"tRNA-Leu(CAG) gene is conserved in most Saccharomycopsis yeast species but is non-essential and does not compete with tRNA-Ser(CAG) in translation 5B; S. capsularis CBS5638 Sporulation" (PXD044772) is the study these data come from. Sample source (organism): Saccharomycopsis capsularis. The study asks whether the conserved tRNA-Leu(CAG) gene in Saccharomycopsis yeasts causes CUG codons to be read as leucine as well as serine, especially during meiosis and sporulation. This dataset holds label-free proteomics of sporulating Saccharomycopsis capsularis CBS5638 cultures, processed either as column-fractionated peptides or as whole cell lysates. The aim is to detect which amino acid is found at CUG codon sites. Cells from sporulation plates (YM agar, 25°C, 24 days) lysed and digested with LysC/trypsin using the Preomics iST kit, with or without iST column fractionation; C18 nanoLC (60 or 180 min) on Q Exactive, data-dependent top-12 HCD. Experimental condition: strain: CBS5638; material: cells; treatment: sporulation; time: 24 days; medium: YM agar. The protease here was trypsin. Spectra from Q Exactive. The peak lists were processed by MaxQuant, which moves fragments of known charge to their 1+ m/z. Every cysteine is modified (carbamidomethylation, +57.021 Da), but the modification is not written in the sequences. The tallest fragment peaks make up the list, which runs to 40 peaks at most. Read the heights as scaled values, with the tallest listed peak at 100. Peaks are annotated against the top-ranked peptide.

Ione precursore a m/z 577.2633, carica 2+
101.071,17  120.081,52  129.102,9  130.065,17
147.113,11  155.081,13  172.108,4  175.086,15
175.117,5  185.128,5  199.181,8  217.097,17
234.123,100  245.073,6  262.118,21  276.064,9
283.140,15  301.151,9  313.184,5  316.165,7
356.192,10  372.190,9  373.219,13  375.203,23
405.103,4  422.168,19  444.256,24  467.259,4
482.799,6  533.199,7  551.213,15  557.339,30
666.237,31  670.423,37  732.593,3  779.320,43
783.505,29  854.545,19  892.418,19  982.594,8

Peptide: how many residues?
It contains 9 residues.

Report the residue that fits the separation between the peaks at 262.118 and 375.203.
Difference 113.085, in line with leucine or isoleucine (L/I) (residue mass 113.084).

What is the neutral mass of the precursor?
By the relation M = (m/z − 1.00728) × 2, M is 1152.512 Da.

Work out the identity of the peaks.
  147.113 y1
  422.168 y3
  551.213 y4
  666.237 y5
  779.320 y6
  892.418 y7
  262.118 b2
  375.203 b3
  129.102 y1-H2O
  533.199 y4-H2O
  234.123 a2
  276.064 int CD
  120.081 Imm-F

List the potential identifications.
NFIIDECDK
Certainty: 99%

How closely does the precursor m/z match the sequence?
The theoretical m/z is 577.2633, which gives an error of -0.1 ppm.

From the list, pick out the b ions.
b2 and b3.